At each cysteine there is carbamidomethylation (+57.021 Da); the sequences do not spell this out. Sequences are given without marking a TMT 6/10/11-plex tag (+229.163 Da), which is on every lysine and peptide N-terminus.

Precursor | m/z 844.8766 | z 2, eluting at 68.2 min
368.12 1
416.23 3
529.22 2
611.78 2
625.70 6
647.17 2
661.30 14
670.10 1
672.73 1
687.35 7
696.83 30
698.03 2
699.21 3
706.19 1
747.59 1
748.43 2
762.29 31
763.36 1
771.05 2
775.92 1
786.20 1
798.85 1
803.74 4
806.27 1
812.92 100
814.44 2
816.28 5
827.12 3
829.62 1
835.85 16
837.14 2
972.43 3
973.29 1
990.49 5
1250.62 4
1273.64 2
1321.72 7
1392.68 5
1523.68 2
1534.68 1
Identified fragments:
368.12 → y3 +AMM[Oxidation]
699.21 → y6 +PYA
1273.64 → y11
416.23 → b2 +AD
687.35 → b4 +RD
816.28 → b5 +E
990.49 → b7 +SS
1250.62 → b9 +PY
1321.72 → b10 +A
661.30 → b10++
1392.68 → b11 +A
696.83 → b11++
1523.68 → b12 +M
762.29 → b12++
972.43 → b7-H2O
835.85 → precursor-H2O++
973.29 → b7-H2O isotope
Shortlist:
1) ADRDESSPYAAMM[Oxidation] - confident, 98%
Calculated monoisotopic mass: 1687.7385 Da | Matched intensity: 49% | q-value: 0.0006 | Organism: Paratrimastix pyriformis | Observed mass: 1687.739 Da | Order not shown by the fragments: A1-D2, R3-D4, P8-Y9

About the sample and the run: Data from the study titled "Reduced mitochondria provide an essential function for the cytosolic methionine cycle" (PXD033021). The sample under study is from Paratrimastix pyriformis. The digest was prepared with trypsin. These are CID spectra acquired on Orbitrap Fusion. Fragment tolerance: 0.5 m/z.